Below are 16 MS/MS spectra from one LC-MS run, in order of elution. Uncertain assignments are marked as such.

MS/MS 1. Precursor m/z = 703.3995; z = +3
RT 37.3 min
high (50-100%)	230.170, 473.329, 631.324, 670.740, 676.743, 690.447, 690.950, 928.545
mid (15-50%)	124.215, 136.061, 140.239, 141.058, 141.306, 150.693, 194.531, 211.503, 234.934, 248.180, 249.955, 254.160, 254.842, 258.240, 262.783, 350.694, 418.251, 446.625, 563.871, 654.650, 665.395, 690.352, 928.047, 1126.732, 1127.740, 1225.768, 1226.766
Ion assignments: y2 = 473.329, y7 = 1126.732, y7++ = 563.871, y9++ = 690.447, b2 = 418.251, b5-H3PO4 = 631.324, parent-H3PO4+++ = 670.740, intact tag = 230.170, y9++ 13C = 690.950, y7 13C = 1127.740
Ranking:
* [+229.1629]-STSGS[+79.9663]PRPAGAK[+229.1629]PK[+229.1629] (prob. 0.85)
Formula: C80[13C]12H158N22[15N]3O28P
Calculated mass: 2107.1759 Da
Error: +0.3 ppm
Species: Homo sapiens

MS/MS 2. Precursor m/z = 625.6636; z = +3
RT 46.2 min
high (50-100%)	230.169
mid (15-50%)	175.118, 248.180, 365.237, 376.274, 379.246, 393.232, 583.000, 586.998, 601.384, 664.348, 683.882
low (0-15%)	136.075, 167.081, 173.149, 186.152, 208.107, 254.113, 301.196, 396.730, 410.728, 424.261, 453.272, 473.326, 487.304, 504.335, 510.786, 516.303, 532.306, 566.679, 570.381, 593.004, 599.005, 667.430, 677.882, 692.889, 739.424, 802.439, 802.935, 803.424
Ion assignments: y1 = 376.274, y2 = 504.335, y3 = 601.384, y3++ = 301.196, b5++ = 410.728, b7++ = 510.786, y2-NH3 = 487.304, b2-NH3 = 532.306, b5-H2O = 802.439, b5-NH3 = 803.424, parent-H3PO4+++ = 593.004, Imm-Y = 136.075, intact tag = 230.169
Ranking:
* [+229.1629]-RYPSSISSS[+79.9663]PQK[+229.1629] (prob. 0.65)
* [+229.1629]-RYPSSISS[+79.9663]SPQK[+229.1629] (prob. 0.20)
* [+229.1629]-RYPSSIS[+79.9663]SSPQK[+229.1629] (prob. 0.05)
Species: Homo sapiens

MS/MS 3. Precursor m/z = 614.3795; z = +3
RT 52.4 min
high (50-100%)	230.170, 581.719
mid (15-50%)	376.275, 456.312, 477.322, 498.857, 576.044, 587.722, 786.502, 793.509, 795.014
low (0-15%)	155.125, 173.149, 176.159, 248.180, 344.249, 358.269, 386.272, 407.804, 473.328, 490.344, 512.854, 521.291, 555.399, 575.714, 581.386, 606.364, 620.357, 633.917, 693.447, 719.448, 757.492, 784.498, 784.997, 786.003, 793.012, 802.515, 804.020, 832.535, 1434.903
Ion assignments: y1 = 376.275, y2 = 477.322, y3 = 606.364, y4 = 719.448, y5 = 832.535, b1 = 386.272, b4-H3PO4++ = 456.312, b5-H3PO4++ = 512.854, b7-H3PO4++ = 633.917, parent-H3PO4+++ = 581.719, intact tag = 230.170
Ranking:
* [+229.1629]-RK[+229.1629]VS[+79.9663]IIETK[+229.1629] (prob. 0.99)
Formula: C71[13C]12H149N17[15N]3O23P
Calculated mass: 1840.1156 Da
Error: +0.6 ppm
Species: Homo sapiens

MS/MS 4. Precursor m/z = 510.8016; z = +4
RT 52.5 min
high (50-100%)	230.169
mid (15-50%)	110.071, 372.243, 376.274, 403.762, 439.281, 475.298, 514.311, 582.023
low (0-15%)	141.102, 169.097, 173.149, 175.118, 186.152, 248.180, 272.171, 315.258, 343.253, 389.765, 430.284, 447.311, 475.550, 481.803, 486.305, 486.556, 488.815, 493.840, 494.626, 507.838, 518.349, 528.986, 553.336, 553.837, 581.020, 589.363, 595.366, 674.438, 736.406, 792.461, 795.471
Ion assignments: y1 = 376.274, b1 = 343.253, b2 = 430.284, b5++ = 507.838, a1 = 315.258, parent-H3PO4++++ = 486.305, intact tag = 230.169, parent-H3PO4++++ 13C = 486.556
Ranking:
* [+229.1629]-LSINK[+229.1629]PTS[+79.9663]ERK[+229.1629] (prob. 0.60)
* [+229.1629]-LSINK[+229.1629]PT[+79.9663]SERK[+229.1629] (prob. 0.25)
Species: Homo sapiens

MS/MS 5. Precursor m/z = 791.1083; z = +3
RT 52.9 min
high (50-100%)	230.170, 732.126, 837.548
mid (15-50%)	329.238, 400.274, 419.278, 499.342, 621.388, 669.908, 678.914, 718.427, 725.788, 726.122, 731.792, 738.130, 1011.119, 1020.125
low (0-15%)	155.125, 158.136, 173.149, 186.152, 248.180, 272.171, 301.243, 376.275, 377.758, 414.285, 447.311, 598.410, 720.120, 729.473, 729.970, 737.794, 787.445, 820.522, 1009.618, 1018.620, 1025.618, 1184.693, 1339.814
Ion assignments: y1 = 376.275, y2 = 447.311, y5 = 718.427, b1 = 329.238, b2 = 400.274, b3 = 499.342, b4 = 598.410, b5++ = 377.758, y6-H3PO4 = 787.445, y9-H3PO4++ = 669.908, b6-H3PO4 = 837.548, b6-H3PO4++ = 419.278, a1 = 301.243, intact tag = 230.170
Ranking:
* [+229.1629]-VAVVRT[+79.9663]PPK[+229.1629]S[+79.9663]PSSAK[+229.1629] (prob. 0.98)
Formula: C91[13C]12H180N23[15N]3O32P2
Calculated mass: 2370.3046 Da
Error: -0.6 ppm
Species: Homo sapiens

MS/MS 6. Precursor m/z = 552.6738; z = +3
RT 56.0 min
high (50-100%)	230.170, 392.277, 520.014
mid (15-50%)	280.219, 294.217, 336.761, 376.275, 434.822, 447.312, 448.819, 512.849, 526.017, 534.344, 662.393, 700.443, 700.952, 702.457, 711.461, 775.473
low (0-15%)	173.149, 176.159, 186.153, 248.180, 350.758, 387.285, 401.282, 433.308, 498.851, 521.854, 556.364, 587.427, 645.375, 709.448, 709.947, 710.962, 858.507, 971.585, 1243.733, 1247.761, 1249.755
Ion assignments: y1 = 376.275, y2 = 447.312, y3 = 534.344, b1 = 587.427, b1++ = 294.217, b2++ = 350.758, y4-NH3 = 645.375, b3-H3PO4++ = 392.277, b4-H3PO4++ = 448.819, b5-H3PO4++ = 512.849, b6-H3PO4++ = 556.364, parent-H3PO4+++ = 520.014, intact tag = 230.170
Ranking:
* [+229.1629]-K[+229.1629]LT[+79.9663]LQSAK[+229.1629] (prob. 0.99)
Formula: C63[13C]12H134N14[15N]3O21P
Calculated mass: 1654.9991 Da
Error: +0.3 ppm
Species: Homo sapiens

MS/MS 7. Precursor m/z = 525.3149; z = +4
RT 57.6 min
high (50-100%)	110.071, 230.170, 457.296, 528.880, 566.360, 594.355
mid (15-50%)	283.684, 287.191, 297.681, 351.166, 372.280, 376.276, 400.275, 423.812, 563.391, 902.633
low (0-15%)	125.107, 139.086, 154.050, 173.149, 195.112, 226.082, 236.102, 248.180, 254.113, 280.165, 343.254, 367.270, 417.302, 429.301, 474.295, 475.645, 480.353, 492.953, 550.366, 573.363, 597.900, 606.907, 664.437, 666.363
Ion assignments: y1 = 376.276, y2++ = 367.270, y3++ = 423.812, y4++ = 480.353, y5++ = 528.880, b1 = 287.191, b2 = 400.275, b3 = 457.296, b4 = 594.355, b4++ = 297.681, y6-H3PO4++ = 563.391, y7-H3PO4++ = 606.907, a2 = 372.280, a3 = 429.301, a4 = 566.360, int. PP = 195.112, Imm-H = 110.071, intact tag = 230.170
Ranking:
* [+229.1629]-GLGHPPSS[+79.9663]PLLK[+229.1629]K[+229.1629] (prob. 0.95)
* [+229.1629]-GLGHPPS[+79.9663]SPLLK[+229.1629]K[+229.1629] (prob. 0.05)
Formula: C85[13C]12H164N20[15N]3O25P
Calculated mass: 2097.2320 Da
Error: -0.7 ppm
Species: Homo sapiens

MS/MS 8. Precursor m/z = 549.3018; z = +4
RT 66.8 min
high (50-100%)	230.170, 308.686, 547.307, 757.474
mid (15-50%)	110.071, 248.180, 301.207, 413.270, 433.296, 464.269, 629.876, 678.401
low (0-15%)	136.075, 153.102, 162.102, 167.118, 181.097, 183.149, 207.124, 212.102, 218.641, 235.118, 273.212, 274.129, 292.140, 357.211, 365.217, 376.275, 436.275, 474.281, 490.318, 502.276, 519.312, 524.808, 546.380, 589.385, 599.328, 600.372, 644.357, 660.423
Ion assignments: y1 = 376.275, y2 = 433.296, y3 = 546.380, y4 = 660.423, y5 = 757.474, y8++ = 524.808, y10++ = 629.876, y11++ = 678.401, b1 = 301.207, b2 = 464.269, b3-H3PO4 = 547.307, b4-H3PO4 = 644.357, a1 = 273.212, a2 = 436.275, int. PH-CO = 207.124, int. PN = 212.102, int. PH = 235.118, int. GPH = 292.140, int. PPLG = 365.217, int. PLGPH = 502.276, int. PPLGPH = 599.328, Imm-H = 110.071, Imm-Y = 136.075, intact tag = 230.170
Ranking:
* [+229.1629]-AYT[+79.9663]PPPPLGPHPNLGK[+229.1629] (prob. 0.99)
Formula: C94[13C]8H159N22[15N]2O27P
Calculated mass: 2193.1753 Da
Error: +1.3 ppm
Species: Homo sapiens

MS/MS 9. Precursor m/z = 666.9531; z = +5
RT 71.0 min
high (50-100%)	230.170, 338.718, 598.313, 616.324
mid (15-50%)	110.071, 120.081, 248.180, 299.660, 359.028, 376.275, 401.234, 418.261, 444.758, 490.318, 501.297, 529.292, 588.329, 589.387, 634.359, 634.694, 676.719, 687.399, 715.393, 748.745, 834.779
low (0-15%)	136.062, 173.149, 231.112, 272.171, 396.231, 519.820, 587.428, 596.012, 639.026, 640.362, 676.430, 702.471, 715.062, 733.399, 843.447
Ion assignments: y1 = 376.275, y4 = 676.430, y4++ = 338.718, b3 = 401.234, b4 = 529.292, b5 = 616.324, b6 = 715.393, b7 = 843.447, b5-H2O = 598.313, a4 = 501.297, a5 = 588.329, a6 = 687.399, Imm-F = 120.081, intact tag = 230.170
Ranking:
* [+229.1629]-GGGQSVQFTDIETLK[+229.1629]QES[+79.9663]PNGSRK[+229.1629] (prob. 0.55)
* [+229.1629]-GGGQSVQFT[+79.9663]DIETLK[+229.1629]QESPNGSRK[+229.1629] (prob. 0.15)
* [+229.1629]-GGGQSVQFTDIET[+79.9663]LK[+229.1629]QESPNGSRK[+229.1629] (prob. 0.15)
Species: Homo sapiens

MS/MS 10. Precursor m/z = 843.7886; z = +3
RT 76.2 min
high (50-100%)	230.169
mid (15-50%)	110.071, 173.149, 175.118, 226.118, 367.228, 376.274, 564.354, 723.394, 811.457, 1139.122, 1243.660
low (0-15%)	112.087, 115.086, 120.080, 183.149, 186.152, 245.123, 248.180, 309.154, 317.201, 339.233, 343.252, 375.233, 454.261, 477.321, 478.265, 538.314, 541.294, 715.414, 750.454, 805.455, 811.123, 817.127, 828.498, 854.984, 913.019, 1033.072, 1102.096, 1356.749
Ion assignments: y1 = 175.118, y3 = 375.233, y12 = 1243.660, y13 = 1356.749, y16++ = 854.984, b1 = 367.228, b2 = 454.261, b3 = 541.294, y2-NH3 = 245.123, y20-H3PO4++ = 1033.072, b5-H3PO4 = 723.394, b8-H3PO4++ = 538.314, a1 = 339.233, parent-H3PO4+++ = 811.123, Imm-H = 110.071, Imm-R-NH3 = 112.087, intact tag = 230.169
Ranking:
* [+229.1629]-HSSIS[+79.9663]PVRLPLNSSLGAELSR (prob. 0.85)
Formula: C103[13C]4H183N31[15N]O36P
Calculated mass: 2528.3315 Da
Error: +4.9 ppm
Species: Homo sapiens

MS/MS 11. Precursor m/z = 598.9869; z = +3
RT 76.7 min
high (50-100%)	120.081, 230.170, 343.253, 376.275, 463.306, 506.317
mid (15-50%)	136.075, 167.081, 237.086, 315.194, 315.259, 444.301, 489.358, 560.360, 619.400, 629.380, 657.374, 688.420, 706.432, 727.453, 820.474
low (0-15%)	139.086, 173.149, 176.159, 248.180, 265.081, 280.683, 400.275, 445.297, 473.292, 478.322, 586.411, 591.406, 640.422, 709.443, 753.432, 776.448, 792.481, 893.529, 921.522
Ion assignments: y1 = 376.275, y2 = 463.306, y3 = 560.360, y3++ = 280.683, b1 = 343.253, b2 = 506.317, b3 = 619.400, b4 = 706.432, b5 = 820.474, b6 = 921.522, y2-H2O = 445.297, y4-H3PO4 = 629.380, y4-H3PO4++ = 315.194, y5-H3PO4 = 776.448, b4-H2O = 688.420, a1 = 315.259, a2 = 478.322, a3 = 591.406, a5 = 792.481, a6 = 893.529, Imm-F = 120.081, Imm-Y = 136.075, intact tag = 230.170
Ranking:
* [+229.1629]-IYISNTFS[+79.9663]PSK[+229.1629] (prob. 0.99)
Formula: C74[13C]8H130N15[15N]2O25P
Calculated mass: 1793.9370 Da
Error: +1.0 ppm
Species: Homo sapiens

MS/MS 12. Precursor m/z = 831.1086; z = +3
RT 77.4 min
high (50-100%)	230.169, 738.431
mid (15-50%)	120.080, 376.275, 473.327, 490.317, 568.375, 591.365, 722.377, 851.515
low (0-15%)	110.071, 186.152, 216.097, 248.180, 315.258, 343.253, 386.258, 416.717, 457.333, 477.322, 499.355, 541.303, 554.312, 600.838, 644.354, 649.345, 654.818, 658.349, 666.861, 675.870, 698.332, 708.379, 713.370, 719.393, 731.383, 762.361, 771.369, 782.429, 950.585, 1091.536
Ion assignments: y1 = 376.275, y2 = 490.317, y3 = 591.365, y4 = 738.431, y5 = 851.515, y6 = 950.585, b1 = 343.253, b2 = 499.355, b12++ = 771.369, b3-H3PO4 = 568.375, b5-H2O++ = 416.717, b9-H3PO4++ = 541.303, b10-H2O++ = 654.818, b11-H3PO4++ = 658.349, b11-H2O++ = 698.332, b12-H3PO4++ = 722.377, b12-H2O++ = 762.361, a1 = 315.258, int. SQ = 216.097, Imm-F = 120.080, intact tag = 230.169
Ranking:
* [+229.1629]-LRS[+79.9663]PSQGGSFSQVIFTNK[+229.1629] (prob. 0.65)
* [+229.1629]-LRSPSQGGS[+79.9663]FSQVIFTNK[+229.1629] (prob. 0.20)
* [+229.1629]-LRSPS[+79.9663]QGGSFSQVIFTNK[+229.1629] (prob. 0.05)
* [+229.1629]-LRSPSQGGSFS[+79.9663]QVIFTNK[+229.1629] (prob. 0.05)
Species: Homo sapiens

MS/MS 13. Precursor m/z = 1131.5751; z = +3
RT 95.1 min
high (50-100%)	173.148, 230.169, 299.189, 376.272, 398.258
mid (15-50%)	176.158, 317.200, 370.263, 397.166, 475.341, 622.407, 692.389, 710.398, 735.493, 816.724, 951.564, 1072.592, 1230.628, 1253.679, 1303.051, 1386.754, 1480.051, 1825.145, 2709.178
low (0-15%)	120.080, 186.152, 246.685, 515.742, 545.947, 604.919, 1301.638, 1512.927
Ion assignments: y1 = 376.272, y2 = 475.341, y3 = 622.407, y4 = 735.493, y6 = 951.564, y10 = 1386.754, b1 = 397.166, b2-H3PO4 = 398.258, b5-H3PO4 = 710.398, Imm-F = 120.080, intact tag = 230.169
Ranking:
* [+229.1629]-S[+79.9663]VPNTPLRPNQQS[+79.9663]VVNSSFSELFVK[+229.1629] (prob. 0.50)
* [+229.1629]-S[+79.9663]VPNTPLRPNQQSVVNSS[+79.9663]FSELFVK[+229.1629] (prob. 0.15)
* [+229.1629]-S[+79.9663]VPNTPLRPNQQSVVNS[+79.9663]SFSELFVK[+229.1629] (prob. 0.10)
* [+229.1629]-S[+79.9663]VPNT[+79.9663]PLRPNQQSVVNSSFSELFVK[+229.1629] (prob. 0.05)

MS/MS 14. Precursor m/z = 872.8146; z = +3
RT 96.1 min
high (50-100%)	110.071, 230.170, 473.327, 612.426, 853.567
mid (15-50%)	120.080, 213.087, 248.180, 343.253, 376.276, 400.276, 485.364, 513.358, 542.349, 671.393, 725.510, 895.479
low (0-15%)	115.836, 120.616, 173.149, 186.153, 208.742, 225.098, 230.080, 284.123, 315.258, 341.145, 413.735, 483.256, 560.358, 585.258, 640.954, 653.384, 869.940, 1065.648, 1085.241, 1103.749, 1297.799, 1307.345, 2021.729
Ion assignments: y1 = 376.276, y2 = 473.327, y3 = 560.358, y5++ = 413.735, b1 = 343.253, b2 = 400.276, b3 = 513.358, b4 = 612.426, b5 = 725.510, b6 = 853.567, b8 = 1065.648, y3-H2O = 542.349, y4-H2O = 671.393, y6-H3PO4 = 895.479, a1 = 315.258, a3 = 485.364, int. PD = 213.087, int. PDA = 284.123, int. QPD = 341.145, Imm-H = 110.071, Imm-F = 120.080, intact tag = 230.170
Ranking:
* [+229.1629]-LGLVLQPDAGGLFLS[+79.9663]HESPK[+229.1629] (prob. 0.65)
* [+229.1629]-LGLVLQPDAGGLFLSHES[+79.9663]PK[+229.1629] (prob. 0.35)
Species: Homo sapiens

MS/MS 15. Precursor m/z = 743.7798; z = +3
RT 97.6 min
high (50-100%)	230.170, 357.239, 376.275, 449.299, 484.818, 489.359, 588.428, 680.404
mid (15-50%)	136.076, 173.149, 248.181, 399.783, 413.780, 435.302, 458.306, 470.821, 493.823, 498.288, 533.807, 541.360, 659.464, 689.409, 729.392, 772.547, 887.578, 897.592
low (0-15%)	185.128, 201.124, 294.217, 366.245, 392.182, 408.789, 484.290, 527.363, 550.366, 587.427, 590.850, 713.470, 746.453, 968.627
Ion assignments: y1 = 376.275, y2 = 489.359, y3 = 588.428, y4 = 659.464, y5 = 772.547, y6 = 887.578, b1 = 587.427, b1++ = 294.217, b5++ = 498.288, b6++ = 533.807, b9++ = 729.392, b3-H3PO4 = 713.470, b3-H3PO4++ = 357.239, b4-H3PO4++ = 413.780, b5-H3PO4 = 897.592, b5-H3PO4++ = 449.299, b6-H3PO4 = 968.627, b6-H3PO4++ = 484.818, b7-H3PO4++ = 541.360, b9-H3PO4++ = 680.404, int. LA = 185.128, int. LYD = 392.182, Imm-Y = 136.076, intact tag = 230.170
Ranking:
* [+229.1629]-K[+229.1629]GS[+79.9663]LAALYDLAVLK[+229.1629] (prob. 0.99)
Formula: C92[13C]12H177N19[15N]3O28P
Calculated mass: 2228.3154 Da
Error: +1.0 ppm
Species: Homo sapiens

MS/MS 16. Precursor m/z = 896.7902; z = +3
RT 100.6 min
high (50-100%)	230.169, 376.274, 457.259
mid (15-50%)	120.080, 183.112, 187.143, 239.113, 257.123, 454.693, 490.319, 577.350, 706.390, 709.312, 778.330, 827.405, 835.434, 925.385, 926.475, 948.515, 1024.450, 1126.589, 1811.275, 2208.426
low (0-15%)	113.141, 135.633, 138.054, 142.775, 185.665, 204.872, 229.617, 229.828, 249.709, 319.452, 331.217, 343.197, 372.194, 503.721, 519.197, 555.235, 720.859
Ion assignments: y1 = 376.274, y2 = 490.319, y3 = 577.350, y4 = 706.390, y5 = 835.434, y6 = 948.515, b1 = 331.217, b3 = 555.235, b5 = 709.312, b7 = 925.385, b8 = 1024.450, b3-H3PO4 = 457.259, b6-H2O = 778.330, b7-H3PO4 = 827.405, b8-H3PO4 = 926.475, b10-H3PO4 = 1126.589, int. QQ = 257.123, int. TLQ = 343.197, Imm-F = 120.080, intact tag = 230.169
Ranking:
* [+229.1629]-TGS[+79.9663]PGSEVVTLQQFLEESNK[+229.1629] (prob. 0.99)
Formula: C108[13C]8H189N26[15N]2O42P
Calculated mass: 2687.3461 Da
Error: +1.0 ppm
Species: Homo sapiens

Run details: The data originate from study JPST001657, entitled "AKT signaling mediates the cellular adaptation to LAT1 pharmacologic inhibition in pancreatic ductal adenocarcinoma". The sample derives from Homo sapiens. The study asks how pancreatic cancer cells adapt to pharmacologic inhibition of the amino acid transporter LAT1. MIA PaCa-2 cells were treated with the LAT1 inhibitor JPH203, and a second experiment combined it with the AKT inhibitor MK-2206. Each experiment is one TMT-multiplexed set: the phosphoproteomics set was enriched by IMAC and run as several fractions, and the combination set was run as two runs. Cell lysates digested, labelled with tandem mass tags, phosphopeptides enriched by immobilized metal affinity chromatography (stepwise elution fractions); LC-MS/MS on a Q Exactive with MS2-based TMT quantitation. Cleavage enzyme: trypsin. MS used: Q Exactive.